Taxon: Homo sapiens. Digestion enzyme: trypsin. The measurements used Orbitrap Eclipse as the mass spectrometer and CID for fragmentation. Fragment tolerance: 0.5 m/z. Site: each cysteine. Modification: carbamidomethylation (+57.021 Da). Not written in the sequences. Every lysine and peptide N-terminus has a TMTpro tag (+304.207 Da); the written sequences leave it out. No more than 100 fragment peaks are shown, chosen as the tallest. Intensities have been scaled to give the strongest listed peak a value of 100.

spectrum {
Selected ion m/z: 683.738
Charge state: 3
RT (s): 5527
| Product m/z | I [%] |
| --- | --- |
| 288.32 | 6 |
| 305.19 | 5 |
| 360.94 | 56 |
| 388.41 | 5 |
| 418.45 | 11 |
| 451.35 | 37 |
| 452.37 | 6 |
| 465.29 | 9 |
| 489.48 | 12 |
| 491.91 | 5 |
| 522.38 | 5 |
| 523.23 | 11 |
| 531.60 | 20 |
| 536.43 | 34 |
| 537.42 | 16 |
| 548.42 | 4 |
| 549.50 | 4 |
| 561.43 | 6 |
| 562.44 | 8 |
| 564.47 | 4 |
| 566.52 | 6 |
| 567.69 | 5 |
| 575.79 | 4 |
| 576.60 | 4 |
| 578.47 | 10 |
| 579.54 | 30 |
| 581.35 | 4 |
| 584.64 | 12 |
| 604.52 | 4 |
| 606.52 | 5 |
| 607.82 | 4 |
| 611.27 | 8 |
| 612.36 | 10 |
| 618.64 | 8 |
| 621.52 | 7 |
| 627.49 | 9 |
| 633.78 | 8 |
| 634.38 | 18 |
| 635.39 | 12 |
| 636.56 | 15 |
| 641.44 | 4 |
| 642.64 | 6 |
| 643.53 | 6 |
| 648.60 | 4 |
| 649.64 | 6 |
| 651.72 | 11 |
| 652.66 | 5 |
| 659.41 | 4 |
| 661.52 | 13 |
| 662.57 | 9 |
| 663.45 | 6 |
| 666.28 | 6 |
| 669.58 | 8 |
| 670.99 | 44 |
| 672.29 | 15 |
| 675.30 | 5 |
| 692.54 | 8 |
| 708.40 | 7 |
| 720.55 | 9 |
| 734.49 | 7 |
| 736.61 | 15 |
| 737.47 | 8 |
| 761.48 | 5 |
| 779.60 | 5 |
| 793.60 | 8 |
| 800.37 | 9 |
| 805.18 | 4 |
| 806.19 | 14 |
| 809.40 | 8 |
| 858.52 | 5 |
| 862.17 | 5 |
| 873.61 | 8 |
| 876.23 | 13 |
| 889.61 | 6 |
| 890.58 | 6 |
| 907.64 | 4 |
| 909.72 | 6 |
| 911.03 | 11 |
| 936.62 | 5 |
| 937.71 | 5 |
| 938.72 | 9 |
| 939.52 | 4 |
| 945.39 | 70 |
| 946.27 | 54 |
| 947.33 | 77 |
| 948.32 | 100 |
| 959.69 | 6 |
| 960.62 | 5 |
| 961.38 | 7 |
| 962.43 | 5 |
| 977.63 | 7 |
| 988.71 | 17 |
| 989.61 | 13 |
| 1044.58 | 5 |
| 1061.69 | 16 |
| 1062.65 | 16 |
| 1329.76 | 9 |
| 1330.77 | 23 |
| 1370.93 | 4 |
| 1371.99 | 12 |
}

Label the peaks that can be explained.
451.35: y1 | 720.55: y3 | 360.94: y3^2 | 418.45: y4^2 | 1061.69: y6 | 531.60: y6^2 | 1370.93: y9 | 736.61: y10^2 | 465.29: b1 | 578.47: b2 | 889.61: b5 | 988.71: b6 | 1329.76: b9 | 800.37: b11^2 | 661.52: b3-H2O | 452.37: y1+i | 989.61: b6+i

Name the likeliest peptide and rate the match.
CLTPLVPEDLRK
Reliability: 99%

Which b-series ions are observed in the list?
b1, b2, b5, b6, b9 and b11.

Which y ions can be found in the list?
y1, y3, y4, y6, y9 and y10.